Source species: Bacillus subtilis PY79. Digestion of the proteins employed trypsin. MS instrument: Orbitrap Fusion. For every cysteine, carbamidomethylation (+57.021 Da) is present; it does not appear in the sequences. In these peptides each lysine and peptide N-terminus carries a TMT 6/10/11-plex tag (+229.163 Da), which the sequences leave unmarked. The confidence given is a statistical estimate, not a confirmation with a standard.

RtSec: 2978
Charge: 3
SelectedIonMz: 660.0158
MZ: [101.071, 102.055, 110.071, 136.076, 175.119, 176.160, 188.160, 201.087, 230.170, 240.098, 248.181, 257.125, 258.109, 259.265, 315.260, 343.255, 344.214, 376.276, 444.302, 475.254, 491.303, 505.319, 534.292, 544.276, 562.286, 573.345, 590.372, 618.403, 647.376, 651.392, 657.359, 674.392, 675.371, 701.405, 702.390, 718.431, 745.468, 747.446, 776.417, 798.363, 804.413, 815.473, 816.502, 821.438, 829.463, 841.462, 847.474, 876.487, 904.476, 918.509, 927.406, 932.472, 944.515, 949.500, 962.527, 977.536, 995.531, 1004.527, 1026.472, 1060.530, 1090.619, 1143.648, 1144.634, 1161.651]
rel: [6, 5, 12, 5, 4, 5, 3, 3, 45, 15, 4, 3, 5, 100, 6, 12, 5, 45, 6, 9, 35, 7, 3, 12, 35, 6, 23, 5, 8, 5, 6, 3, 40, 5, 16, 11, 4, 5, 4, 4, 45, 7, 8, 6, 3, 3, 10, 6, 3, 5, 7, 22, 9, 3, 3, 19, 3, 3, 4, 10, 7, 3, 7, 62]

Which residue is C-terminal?
K, that is, lysine.

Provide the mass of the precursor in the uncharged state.
The calculation (m/z − 1.00728) × 3 returns 1977.026 Da.

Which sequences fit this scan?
{"NMSIEQQAEQVDK": "99%"}

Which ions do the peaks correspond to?
y1 (376.276), y2 (491.303), y3 (590.372), y4 (718.431), y5 (847.474), y6 (918.509), b1 (344.214), b2 (475.254), b3 (562.286), b4 (675.371), b5 (804.413), b6 (932.472), b7 (1060.530), y3-17 (573.345), y4-17 (701.405), y5-18 (829.463), b3-18 (544.276), b4-18 (657.359), a3 (534.292), a4 (647.376), a5 (776.417), a6 (904.476), int AE (201.087), int EQ-18 (240.098), int QQ (257.125), int EQ (258.109), imm. Q (101.071), imm. E (102.055), intact tag (230.170)

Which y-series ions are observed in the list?
y1, y2, y3, y4, y5 and y6.